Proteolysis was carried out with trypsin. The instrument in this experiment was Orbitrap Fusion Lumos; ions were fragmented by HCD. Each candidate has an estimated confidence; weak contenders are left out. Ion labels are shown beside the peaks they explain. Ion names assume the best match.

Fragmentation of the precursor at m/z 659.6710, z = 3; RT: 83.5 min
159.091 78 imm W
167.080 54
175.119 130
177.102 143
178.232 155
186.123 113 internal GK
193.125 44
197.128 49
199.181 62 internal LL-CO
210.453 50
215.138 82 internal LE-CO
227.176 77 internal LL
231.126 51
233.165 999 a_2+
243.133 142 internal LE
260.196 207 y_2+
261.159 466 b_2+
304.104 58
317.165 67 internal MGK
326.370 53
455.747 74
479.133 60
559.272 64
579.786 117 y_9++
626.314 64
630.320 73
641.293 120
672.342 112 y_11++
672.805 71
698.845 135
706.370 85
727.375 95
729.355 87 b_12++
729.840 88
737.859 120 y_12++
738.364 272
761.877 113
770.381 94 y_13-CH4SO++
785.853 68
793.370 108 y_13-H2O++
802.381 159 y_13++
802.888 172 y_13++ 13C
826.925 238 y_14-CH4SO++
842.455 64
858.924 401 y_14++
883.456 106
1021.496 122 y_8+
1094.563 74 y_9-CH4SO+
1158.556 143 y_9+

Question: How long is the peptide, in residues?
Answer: 16 amino acid residues.

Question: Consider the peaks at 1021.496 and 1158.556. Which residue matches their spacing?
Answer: Spacing 137.060 -> histidine (H), residue mass 137.059.

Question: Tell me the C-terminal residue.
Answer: Lysine (K)

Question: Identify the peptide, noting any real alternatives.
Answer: FLLEMGKHDEAWM[Oxidation]ILK
Assignment confidence: 99%